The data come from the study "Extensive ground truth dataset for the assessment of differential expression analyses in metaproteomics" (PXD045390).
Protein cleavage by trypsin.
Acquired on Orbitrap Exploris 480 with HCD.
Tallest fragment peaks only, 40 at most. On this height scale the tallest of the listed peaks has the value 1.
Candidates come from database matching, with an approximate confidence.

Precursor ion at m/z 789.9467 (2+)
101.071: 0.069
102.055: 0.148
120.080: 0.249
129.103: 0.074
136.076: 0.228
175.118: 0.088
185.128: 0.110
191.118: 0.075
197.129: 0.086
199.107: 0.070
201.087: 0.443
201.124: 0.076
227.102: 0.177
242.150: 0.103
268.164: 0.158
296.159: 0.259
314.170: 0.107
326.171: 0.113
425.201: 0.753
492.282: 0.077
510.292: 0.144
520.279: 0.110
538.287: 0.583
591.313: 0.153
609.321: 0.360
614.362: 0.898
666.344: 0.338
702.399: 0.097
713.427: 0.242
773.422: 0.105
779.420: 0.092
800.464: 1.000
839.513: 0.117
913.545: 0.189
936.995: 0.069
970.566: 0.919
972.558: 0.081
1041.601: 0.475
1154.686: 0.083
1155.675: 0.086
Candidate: [-17.0265]-QLAELAGISVPTIQR [99%]
Modifications: cyclisation to pyroglutamate on the N-terminus
Molecular formula: C70H119N19O22
Calculated mass: 1577.8777 Da
Share of listed intensity explained: 84%
Bonds covered: 9 of 14
Neutral mass: 1577.879 Da
Order not fixed by the main ion series: Q1-A3, P11-Q14
Assignments:
175.12	y1
614.36	y5
713.43	y6
800.46	y7
913.55	y8
970.57	y9
1041.60	y10
1154.69	y11
296.16	b3
425.20	b4
538.29	b5
609.32	b6
666.34	b7
779.42	b8
520.28	b5-H2O
591.31	b6-H2O
197.13	a2
268.16	a3
510.29	a5
185.13	LA internal
199.11	PT internal
201.09	AE internal
201.12	IS internal
242.15	IQ internal
314.17	LAE internal
101.07	imm Q
102.06	imm E